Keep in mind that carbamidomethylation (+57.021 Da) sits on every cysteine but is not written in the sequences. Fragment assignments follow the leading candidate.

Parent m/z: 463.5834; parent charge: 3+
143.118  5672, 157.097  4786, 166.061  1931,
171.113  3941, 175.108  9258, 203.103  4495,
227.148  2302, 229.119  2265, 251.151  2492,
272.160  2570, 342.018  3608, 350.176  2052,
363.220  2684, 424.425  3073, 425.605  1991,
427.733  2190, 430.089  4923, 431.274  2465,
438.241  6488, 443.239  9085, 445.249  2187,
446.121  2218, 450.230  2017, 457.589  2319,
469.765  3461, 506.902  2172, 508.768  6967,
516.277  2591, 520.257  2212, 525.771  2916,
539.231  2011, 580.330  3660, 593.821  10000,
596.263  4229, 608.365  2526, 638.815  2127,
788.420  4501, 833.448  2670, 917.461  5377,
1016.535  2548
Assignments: 788.420 = y_6; 917.461 = y_7 +E; 1016.535 = y_8 +V; 508.768 = y_8 2+; 593.821 = y_10 2+ +GI; 203.103 = b_2 +TT; 450.230 = y_7-H2O 2+; 175.108 = a_2; 272.160 = TGI internal
Top candidate: TTGIVETHFTFK[Label:13C(6)15N(2)] - possible, 55%

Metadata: This one is from Homo sapiens. Sample conditions: treatment: vehicle (DMSO). Proteolysis: trypsin. Instrument: Orbitrap Fusion Lumos (fragmentation by HCD).